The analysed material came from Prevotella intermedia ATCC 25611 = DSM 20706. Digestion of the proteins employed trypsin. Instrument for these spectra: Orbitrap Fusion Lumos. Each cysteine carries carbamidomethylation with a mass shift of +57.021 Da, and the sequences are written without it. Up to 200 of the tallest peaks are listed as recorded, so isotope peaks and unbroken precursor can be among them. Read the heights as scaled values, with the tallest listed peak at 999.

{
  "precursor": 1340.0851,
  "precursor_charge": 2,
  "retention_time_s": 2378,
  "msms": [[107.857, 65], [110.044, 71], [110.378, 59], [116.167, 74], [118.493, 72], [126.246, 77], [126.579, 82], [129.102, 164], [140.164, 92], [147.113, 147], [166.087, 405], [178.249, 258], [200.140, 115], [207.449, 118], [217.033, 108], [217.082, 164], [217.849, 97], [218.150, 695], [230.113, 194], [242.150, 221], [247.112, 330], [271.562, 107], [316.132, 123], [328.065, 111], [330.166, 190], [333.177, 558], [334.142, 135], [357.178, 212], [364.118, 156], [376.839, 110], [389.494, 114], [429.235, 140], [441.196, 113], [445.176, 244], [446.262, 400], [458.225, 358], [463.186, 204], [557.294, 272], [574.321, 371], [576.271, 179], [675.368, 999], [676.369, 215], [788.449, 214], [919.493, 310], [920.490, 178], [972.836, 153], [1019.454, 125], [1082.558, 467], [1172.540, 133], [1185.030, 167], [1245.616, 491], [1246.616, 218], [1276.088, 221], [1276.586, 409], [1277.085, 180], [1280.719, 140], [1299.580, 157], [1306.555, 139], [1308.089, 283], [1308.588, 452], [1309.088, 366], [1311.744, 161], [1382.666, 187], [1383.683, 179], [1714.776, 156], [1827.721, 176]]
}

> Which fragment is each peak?
y1 +K = 147.113, y2 +A = 218.150, y3 +D = 333.177, y4 +L = 446.262, y5 +Q = 574.321, y6 +T = 675.368, y7 +I = 788.449, y8 +M = 919.493, y9 +Y = 1082.558, y10 +Y = 1245.616, b2 +VM[Oxidation] = 247.112, b3 +S = 334.142, b4 +E = 463.186, b5 +L = 576.271, y1-18 = 129.102, y2-18 = 200.140, y4-17 = 429.235, y5-17 = 557.294, b3-18 = 316.132, b4-18 = 445.176, b15-64 = 1827.721, p-64(2+) = 1308.089, internal SE = 217.082, internal TQ = 230.113, internal LQ = 242.150, internal SEL = 330.166, internal LQD = 357.178, internal M[Oxidation]SE = 364.118, internal SELQ = 458.225, y6 M+1 = 676.369, y8 M+1 = 920.490, y10 M+1 = 1246.616, p-64(2+) M+1 = 1308.588, p-64(2+) M+2 = 1309.088

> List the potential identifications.
VM[Oxidation]SELQDM[Oxidation]DESHYYMITQLDAK - 99%

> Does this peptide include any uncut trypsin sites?
Zero.

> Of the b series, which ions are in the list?
b2, b3, b4 and b5.